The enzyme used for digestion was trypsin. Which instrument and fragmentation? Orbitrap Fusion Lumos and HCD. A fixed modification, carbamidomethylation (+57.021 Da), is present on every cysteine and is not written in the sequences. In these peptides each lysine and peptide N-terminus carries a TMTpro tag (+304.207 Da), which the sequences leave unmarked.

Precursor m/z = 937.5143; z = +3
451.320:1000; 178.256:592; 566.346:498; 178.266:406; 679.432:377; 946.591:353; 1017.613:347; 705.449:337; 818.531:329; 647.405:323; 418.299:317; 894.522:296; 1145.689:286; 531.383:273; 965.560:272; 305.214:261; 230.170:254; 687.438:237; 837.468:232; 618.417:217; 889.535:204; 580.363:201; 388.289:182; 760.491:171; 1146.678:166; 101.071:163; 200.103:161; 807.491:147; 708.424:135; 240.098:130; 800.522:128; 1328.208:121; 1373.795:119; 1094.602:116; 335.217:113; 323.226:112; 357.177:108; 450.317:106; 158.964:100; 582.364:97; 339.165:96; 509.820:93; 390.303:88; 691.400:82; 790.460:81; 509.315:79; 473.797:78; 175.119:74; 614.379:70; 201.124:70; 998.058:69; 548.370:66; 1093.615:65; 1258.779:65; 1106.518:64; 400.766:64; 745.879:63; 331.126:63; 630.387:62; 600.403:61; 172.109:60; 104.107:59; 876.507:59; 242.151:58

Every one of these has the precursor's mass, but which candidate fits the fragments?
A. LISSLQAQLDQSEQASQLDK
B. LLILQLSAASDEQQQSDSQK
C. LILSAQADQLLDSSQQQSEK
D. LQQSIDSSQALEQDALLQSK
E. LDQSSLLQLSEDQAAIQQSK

Option A. b and y ion matches: 16 for A, 3 for B, 4 for C, 2 for D and 2 for E.

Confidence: good
Marked peaks:
- 451.320: y1
- 566.346: y2
- 679.432: y3
- 807.491: y4
- 894.522: y5
- 965.560: y6
- 1093.615: y7
- 418.299: b1
- 531.383: b2
- 618.417: b3
- 705.449: b4
- 818.531: b5
- 946.591: b6
- 1145.689: b8
- 1258.779: b9
- 1373.795: b10
- 790.460: y4-NH3
- 876.507: y5-H2O
- 600.403: b3-H2O
- 687.438: b4-H2O
- 800.522: b5-H2O
- 390.303: a1
- 172.109: int(QA-CO)
- 200.103: int(QA)
- 201.124: int(IS)
- 242.151: int(LQ)
- 331.126: int(DQS)
- 357.177: int(QLD)
- 101.071: imm(Q)
- 305.214: cleaved tag